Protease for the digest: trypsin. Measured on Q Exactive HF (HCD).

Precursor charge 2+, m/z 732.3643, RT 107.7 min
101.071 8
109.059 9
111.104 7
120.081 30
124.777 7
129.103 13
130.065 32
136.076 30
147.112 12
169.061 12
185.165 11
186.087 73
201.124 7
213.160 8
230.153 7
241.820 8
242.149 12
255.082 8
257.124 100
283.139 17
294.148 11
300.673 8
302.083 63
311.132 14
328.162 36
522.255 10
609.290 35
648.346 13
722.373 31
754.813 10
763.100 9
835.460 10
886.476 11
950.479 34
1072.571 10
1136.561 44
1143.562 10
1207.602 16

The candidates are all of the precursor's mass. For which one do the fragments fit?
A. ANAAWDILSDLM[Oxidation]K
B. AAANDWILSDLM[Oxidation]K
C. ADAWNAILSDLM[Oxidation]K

Which one? A, ANAAWDILSDLM[Oxidation]K. b and y ions matched in the spectrum: 12 for A, 8 for B and 6 for C.

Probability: 99%
Ions assigned:
y1 147.11
y2 294.15
y4 522.26
y5 609.29
y6 722.37
y7 835.46
y8 950.48
y9 1136.56
y10 1207.60
b2 186.09
b3 257.12
b4 328.16
y1-18 129.10
y9-64 1072.57
b2-17 169.06
b4-17 311.13
internal-LS 201.12